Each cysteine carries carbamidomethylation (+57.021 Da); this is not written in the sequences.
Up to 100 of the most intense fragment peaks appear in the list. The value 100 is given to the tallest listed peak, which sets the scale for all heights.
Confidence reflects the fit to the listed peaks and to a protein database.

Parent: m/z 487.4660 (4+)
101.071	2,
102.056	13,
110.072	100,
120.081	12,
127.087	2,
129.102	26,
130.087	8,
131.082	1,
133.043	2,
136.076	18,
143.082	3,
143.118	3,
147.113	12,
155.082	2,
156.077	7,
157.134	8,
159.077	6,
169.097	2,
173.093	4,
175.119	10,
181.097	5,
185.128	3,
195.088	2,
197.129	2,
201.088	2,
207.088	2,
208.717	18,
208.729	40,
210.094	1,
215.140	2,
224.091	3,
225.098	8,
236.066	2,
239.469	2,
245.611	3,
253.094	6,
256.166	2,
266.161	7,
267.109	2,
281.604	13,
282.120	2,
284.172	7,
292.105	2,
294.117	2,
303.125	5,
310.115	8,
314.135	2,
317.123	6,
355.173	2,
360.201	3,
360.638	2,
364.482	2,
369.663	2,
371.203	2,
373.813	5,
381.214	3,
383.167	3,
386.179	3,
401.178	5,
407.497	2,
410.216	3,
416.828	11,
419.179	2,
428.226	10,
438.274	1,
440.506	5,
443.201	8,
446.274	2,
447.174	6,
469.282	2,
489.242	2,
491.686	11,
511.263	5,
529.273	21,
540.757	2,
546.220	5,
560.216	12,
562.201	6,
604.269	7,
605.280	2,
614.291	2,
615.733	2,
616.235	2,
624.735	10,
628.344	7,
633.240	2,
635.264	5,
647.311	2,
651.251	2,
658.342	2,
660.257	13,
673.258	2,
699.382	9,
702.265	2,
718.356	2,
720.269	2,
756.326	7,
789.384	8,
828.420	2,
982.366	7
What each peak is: {"147.11": "y1 +K", "284.17": "y2 +H", "371.20": "y3 +S", "428.23": "y4 +G", "529.27": "y5 +T", "628.34": "y6 +V", "699.38": "y7 +A", "828.42": "y8 +E", "540.76": "y10++ +DH", "614.29": "y11++ +F", "310.12": "b3 +DGH", "447.17": "b4 +H", "224.09": "b4++", "562.20": "b5 +D", "281.60": "b5++", "633.24": "b6 +A", "317.12": "b6++", "720.27": "b7 +S", "360.64": "b7++", "982.37": "b9 +FD", "491.69": "b9++", "560.22": "b10++ +H", "373.81": "b10+++", "624.74": "b11++ +E", "416.83": "b11+++", "660.26": "b12++ +A", "440.51": "b12+++", "129.10": "y1-H2O", "130.09": "y1-NH3", "266.16": "y2-H2O", "410.22": "y4-H2O", "511.26": "y5-H2O", "605.28": "y11-H2O++", "292.11": "b3-H2O", "702.27": "b7-H2O", "615.73": "b11-H2O++", "651.25": "b12-H2O++", "282.12": "a3", "419.18": "a4", "131.08": "int. AS-CO", "159.08": "int. AS", "173.09": "int. EA-CO", "195.09": "int. GH", "201.09": "int. EA", "207.09": "int. SH-H2O", "225.10": "int. SH", "253.09": "int. HD", "267.11": "int. HE", "383.17": "int. TGSH", "102.06": "imm E", "110.07": "imm H", "120.08": "imm F", "616.24": "b11-H2O++ 13C"}
Assignment: DGHHDASFDHEAVTGSHK
Confidence: 0.99
Mass error: +2.3 ppm
Bond coverage: 15 of 17
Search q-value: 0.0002
Protein match: Reticulocalbin-3 (BOX15_Mlig024316g1, A0A267GP25)
Protein positions: 43-60
Species: Macrostomum lignano
Measured neutral mass: 1945.835 Da
Stretches of unproven order: D1-H3

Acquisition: Sample source (organism): Macrostomum lignano. The sample: strain: DV1; material: tail tissue; extract: deglycosylated. The digestion used trypsin. Acquired on Q Exactive with HCD.